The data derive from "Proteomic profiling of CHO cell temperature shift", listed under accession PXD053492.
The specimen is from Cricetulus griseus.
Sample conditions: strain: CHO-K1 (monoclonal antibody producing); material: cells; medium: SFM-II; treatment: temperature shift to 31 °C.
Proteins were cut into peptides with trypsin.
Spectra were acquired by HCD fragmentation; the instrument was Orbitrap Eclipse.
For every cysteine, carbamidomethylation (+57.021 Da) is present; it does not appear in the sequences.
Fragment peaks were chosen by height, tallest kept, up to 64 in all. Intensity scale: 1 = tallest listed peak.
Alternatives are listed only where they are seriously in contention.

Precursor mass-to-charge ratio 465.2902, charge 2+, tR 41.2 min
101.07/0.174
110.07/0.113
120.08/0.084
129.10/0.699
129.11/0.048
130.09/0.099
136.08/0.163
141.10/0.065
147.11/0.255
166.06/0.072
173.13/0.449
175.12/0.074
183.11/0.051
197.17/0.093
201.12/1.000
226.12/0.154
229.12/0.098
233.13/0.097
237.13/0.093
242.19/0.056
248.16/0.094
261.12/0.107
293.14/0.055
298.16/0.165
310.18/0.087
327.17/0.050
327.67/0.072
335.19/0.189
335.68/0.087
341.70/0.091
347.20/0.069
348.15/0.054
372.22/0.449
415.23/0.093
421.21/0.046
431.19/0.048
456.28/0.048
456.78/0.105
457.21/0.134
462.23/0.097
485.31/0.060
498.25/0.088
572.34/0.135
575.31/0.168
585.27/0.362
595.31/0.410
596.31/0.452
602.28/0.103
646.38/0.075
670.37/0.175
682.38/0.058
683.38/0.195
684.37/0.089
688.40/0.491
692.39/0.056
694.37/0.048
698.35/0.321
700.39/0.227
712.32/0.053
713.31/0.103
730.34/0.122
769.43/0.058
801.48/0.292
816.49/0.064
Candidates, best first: {"KLLLDATR": "90%"}
Mods: none
Monoisotopic mass: 928.5706 Da
Precursor error: -5.1 ppm
Intensity explained: 14%
Backbone bonds with an ion: 6 of 7
Fragment ions: {"129.11": "immonium R", "175.12": "y1", "242.19": "b2", "347.20": "y3", "456.78": "precursor-NH3^2+", "462.23": "y4", "575.31": "y5", "688.40": "y6", "801.48": "y7"}
Another precursor seems to contribute: QRGDQLVPYSTK (3+), giving y1 147.11, y2 248.16, y3 335.19, b4 457.21, y4 498.25, b5 585.27, y5 595.31, b6 698.35